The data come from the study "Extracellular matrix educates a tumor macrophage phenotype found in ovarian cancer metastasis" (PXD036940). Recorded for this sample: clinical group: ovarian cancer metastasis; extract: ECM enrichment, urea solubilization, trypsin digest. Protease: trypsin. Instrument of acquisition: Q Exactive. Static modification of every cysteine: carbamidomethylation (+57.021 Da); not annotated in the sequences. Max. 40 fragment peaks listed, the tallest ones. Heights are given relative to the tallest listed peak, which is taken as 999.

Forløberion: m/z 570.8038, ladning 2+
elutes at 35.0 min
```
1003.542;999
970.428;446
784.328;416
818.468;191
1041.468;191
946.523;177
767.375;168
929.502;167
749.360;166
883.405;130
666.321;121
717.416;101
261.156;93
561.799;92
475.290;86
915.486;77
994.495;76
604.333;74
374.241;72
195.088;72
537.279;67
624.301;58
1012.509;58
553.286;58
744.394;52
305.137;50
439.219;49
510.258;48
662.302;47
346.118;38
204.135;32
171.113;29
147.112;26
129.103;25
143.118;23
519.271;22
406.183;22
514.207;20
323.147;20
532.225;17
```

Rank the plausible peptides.
HGQTLETLGGK
Confidence in the match: near certain
Competing matches: -

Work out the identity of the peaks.
ion	m/z
y1+ +K	147.11
y2+ +G	204.14
y3+ +G	261.16
y4+ +L	374.24
y5+ +T	475.29
y6+ +E	604.33
y7+ +L	717.42
y8+ +T	818.47
y9+ +Q	946.52
y10+ +G	1003.54
b2+ +HG	195.09
b3+ +Q	323.15
b5+ +TL	537.28
b6+ +E	666.32
b7+ +T	767.38
b10+ +LGG	994.50
y1-H2O+	129.10
y9-NH3+	929.50
b3-H2O+	305.14
b4-H2O+	406.18
b5-H2O+	519.27
b7-H2O+	749.36
precursor-H2O++	561.80
int LG-CO	143.12
int LG	171.11

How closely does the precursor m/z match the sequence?
The m/z should be 570.8040 in theory, so the error is -0.4 ppm.

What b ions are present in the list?
b2, b3, b5, b6, b7 and b10.

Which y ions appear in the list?
y1, y2, y3, y4, y5, y6, y7, y8, y9 and y10.

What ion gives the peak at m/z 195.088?
m/z 195.088 = b2+; the first 2 residues (HG), charge 1+.